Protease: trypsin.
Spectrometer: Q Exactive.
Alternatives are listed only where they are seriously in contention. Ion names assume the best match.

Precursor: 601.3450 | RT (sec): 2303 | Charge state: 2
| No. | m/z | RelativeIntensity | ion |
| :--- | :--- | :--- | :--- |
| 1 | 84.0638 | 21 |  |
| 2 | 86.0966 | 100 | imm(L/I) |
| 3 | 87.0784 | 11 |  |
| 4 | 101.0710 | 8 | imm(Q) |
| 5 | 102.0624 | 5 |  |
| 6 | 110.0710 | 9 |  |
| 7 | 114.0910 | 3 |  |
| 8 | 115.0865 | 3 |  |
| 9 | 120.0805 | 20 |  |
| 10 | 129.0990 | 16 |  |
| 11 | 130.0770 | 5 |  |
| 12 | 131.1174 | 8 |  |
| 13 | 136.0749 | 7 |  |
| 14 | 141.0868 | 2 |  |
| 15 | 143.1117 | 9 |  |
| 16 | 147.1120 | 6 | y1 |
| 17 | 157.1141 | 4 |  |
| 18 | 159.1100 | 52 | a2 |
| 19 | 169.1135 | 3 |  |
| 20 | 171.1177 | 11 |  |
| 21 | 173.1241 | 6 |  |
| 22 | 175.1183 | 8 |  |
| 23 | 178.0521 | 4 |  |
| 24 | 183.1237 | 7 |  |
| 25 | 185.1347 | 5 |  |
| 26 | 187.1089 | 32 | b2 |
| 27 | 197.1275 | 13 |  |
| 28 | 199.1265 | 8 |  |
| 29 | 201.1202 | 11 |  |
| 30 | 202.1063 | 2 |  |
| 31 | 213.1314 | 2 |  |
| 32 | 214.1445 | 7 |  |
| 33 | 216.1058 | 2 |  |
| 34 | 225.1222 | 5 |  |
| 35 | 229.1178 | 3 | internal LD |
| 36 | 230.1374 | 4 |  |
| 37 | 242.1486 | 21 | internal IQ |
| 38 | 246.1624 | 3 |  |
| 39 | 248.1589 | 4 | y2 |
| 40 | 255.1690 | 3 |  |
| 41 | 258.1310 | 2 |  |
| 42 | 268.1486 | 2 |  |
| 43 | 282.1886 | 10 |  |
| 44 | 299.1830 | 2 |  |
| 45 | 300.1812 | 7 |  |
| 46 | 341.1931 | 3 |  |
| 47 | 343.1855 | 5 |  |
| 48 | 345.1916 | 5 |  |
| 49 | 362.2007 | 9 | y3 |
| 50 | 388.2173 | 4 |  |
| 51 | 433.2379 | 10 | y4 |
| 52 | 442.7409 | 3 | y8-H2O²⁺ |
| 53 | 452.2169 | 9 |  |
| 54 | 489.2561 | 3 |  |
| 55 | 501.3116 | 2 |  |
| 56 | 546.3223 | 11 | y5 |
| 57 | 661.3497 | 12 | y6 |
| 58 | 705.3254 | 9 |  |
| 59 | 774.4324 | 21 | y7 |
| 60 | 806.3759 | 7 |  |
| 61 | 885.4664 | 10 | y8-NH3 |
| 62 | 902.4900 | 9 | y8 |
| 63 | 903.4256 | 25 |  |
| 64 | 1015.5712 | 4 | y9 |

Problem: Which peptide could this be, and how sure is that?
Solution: SVIQLDLANTK
ID confidence: 99%
Not ruled out: n/a
Looks chimeric with: LSVPTSEWQR [z=2] - 175.1183 y1, 201.1202 b2, 489.2561 y3, 705.3254 y5, 806.3759 y6, 903.4256 y7